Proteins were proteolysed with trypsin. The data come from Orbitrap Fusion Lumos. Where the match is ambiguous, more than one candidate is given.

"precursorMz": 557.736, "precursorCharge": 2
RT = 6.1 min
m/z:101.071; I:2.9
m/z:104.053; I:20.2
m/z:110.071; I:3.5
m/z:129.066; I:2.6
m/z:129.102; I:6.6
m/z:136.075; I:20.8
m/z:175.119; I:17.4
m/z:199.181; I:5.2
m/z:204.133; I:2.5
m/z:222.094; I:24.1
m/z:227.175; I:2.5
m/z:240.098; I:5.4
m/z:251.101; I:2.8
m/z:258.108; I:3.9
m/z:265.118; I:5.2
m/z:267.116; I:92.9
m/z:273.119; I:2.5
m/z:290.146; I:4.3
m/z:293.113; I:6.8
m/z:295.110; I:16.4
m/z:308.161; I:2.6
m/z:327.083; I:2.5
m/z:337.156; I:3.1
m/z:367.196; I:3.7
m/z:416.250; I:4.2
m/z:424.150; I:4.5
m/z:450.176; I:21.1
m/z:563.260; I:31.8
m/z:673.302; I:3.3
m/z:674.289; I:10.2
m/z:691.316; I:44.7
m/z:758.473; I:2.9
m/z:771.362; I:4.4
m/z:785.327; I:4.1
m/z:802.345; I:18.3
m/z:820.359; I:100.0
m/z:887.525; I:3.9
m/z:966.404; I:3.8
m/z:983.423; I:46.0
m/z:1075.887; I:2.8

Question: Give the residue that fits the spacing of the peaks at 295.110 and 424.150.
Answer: The residue matching the gap of 129.040 is glutamate (E), residue mass 129.043.

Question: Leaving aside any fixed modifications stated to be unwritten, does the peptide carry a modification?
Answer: Yes: carbamidomethylation on C6.

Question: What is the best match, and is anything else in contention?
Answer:
1) MYEQLC[+57.0215]DR 99%

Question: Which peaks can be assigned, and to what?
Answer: y1 175.119 | y2 290.146 | y3 450.176 | y4 563.260 | y5 691.316 | y6 820.359 | y7 983.423 | b2 295.110 | b3 424.150 | y2-NH3 273.119 | y5-H2O 673.302 | y5-NH3 674.289 | y5-H2O++ 337.156 | y6-H2O 802.345 | y7-NH3 966.404 | a2 267.116 | int EQ-H2O 240.098 | int EQ 258.108 | int YE-CO 265.118 | int YE 293.113 | immonium Q 101.071 | immonium M 104.053 | immonium Y 136.075

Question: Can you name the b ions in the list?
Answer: b2 and b3.

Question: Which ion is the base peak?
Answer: m/z 820.359 is labelled y6, which refers to the last 6 residues (EQLCDR), charge 1+.

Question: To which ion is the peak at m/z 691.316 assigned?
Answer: m/z 691.316, ion y5, the last 5 residues (QLCDR), charge 1+.

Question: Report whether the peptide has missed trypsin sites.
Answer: No.